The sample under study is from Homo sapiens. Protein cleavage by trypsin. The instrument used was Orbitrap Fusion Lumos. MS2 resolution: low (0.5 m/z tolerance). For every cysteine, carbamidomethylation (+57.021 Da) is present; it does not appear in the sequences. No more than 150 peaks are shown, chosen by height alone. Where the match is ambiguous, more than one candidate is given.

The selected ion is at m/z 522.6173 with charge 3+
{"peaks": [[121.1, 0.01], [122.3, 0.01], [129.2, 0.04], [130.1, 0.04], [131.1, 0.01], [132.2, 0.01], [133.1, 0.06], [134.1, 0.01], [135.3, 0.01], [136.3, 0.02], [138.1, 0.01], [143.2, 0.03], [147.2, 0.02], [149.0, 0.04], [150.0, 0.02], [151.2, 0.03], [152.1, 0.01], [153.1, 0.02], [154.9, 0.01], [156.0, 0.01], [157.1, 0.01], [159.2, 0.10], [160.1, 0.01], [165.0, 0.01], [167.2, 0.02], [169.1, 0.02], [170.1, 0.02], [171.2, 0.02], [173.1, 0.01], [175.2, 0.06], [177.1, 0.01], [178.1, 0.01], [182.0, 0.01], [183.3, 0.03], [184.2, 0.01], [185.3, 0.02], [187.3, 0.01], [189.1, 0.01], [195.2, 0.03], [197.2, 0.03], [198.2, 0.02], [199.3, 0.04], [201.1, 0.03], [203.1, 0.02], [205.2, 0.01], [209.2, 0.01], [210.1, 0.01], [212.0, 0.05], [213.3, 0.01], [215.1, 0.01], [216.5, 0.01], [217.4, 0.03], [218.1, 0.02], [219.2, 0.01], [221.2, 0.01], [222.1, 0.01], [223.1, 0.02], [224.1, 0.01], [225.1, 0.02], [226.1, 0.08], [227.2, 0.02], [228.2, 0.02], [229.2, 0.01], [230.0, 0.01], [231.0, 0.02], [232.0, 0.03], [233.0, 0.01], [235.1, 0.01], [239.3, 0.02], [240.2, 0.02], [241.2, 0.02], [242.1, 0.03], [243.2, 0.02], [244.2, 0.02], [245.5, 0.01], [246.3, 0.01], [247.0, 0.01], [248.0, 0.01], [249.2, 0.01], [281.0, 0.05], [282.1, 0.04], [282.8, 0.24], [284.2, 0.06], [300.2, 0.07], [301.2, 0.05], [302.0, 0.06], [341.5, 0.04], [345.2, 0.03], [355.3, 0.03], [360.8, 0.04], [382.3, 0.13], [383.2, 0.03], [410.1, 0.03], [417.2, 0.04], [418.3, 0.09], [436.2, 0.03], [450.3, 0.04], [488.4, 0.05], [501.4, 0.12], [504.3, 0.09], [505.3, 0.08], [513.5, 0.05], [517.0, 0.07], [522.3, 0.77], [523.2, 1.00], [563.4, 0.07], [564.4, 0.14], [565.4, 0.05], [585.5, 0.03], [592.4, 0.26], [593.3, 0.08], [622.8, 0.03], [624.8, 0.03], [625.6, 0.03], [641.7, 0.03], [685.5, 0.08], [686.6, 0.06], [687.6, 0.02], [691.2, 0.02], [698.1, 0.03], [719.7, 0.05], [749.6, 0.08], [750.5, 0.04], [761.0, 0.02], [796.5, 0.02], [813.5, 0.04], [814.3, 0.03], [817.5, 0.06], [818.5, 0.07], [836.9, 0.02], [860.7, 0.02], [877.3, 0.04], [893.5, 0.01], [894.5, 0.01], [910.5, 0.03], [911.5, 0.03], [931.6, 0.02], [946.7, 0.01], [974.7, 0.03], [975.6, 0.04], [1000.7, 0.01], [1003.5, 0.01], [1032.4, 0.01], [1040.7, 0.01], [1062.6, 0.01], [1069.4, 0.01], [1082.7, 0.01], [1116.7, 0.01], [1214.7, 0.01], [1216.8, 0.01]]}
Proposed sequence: (pyro)-QNRPIPQWIRM(ox)K (firm, 99%)
Mods: cyclisation to pyroglutamate on the N-terminus and oxidation on M11
Elemental formula: C70H112N22O17S
Error: +0.3 ppm
Bonds covered: 9 of 11
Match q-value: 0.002
Precursor neutral mass: 1564.830 Da
Explained peaks: y1-H2O at 129.2, y1 at 147.2, W immonium at 159.2, b2 at 226.1, b4^2 at 240.2, b6^2 at 345.2, b3 at 382.3, b3 M+1 at 383.2, y3 at 450.3, y4 at 563.4, a5 at 564.4, b5 at 592.4, b5 M+1 at 593.3, y5 at 749.6, y5 M+1 at 750.5, b7 at 817.5, y7 at 974.7, b8 at 1003.5, b9 at 1116.7